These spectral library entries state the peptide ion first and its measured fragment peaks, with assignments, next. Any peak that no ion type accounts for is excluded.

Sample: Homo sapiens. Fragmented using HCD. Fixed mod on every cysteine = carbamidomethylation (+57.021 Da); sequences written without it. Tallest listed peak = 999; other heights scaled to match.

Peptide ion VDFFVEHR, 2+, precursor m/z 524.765
110.071	54	Imm-H
120.081	989	Imm-F
175.119	198	y1
187.107	205	a2
215.102	272	b2
235.107	160	internal DF-CO
263.102	44	internal DF
267.150	258	internal FF-CO
295.146	160	internal FF
312.179	575	y2
344.182	73	y5++
362.170	178	b3
417.717	318	y6++
441.220	331	y3
475.231	58	y7++
540.289	999	y4
687.357	878	y5
834.423	614	y6
949.451	428	y7
Probability: 0.99

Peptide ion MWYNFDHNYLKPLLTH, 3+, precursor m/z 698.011
110.071	253	Imm-H
120.081	54	Imm-F
136.076	174	Imm-Y
156.077	756	y1
159.092	280	Imm-W
183.150	130	internal PL-CO
211.145	173	internal PL
239.114	159	y2-H2O
252.110	51	internal HN
253.094	34	internal DH
257.125	429	y2
278.114	108	internal YN
290.133	999	a2
318.128	276	b2
322.155	73	internal WY-CO
324.229	91	internal PLL
350.150	29	internal WY
367.138	36	internal DHN
370.209	126	y3
400.161	31	internal FDH
425.277	86	internal PLLT
452.323	43	internal LKPL
483.293	33	y4
514.205	56	internal NFDH
562.337	50	y5-H2O
580.346	332	y5
618.351	41	y10++
708.442	80	y6
821.527	37	y7
984.586	34	y8
1098.632	45	y9
1235.690	42	y10
Probability: 0.98